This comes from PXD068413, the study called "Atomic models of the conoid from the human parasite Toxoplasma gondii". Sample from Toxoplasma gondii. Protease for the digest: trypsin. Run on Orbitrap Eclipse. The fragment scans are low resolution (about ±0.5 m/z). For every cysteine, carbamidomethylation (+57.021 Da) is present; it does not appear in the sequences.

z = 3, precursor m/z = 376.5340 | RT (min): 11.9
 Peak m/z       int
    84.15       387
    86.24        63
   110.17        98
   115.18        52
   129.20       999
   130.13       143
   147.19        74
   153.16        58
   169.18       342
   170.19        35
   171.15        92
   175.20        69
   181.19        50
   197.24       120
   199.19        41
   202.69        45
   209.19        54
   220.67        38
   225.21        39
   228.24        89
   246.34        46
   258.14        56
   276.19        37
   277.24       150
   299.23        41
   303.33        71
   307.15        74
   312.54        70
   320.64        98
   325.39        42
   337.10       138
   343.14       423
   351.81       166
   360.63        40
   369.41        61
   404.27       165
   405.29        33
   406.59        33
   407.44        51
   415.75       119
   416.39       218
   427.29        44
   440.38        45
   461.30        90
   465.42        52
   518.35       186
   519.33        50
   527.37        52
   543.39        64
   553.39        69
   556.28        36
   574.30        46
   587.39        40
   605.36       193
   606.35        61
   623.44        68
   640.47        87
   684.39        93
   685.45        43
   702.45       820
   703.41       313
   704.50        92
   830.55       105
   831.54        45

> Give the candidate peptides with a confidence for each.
{"TPVKPSGGPCK": 0.99}

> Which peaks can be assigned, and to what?
129.20 (y1-H2O), 702.45 (y7), 343.14 (y10^3), 703.41 (y7 13C), 605.36 (y6), 518.35 (y5), 351.81 (y7^2), 404.27 (y3), 415.75 (y8^2), 830.55 (y8), 684.39 (y7-H2O), 171.15 (a2), 461.30 (y4), 307.15 (y2), 147.19 (y1), 303.33 (y6^2), 606.35 (y6 13C), 465.42 (y9^2), 181.19 (b2-H2O), 519.33 (y5 13C), 202.69 (y3^2), 831.54 (y8 13C), 685.45 (y7-H2O 13C), 199.19 (b2), 587.39 (y6-H2O), 405.29 (y3 13C)

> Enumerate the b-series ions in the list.
b2.

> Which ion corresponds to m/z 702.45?
For m/z 702.45, the assignment is y7: the last 7 residues (PSGGPCK), charge 1+.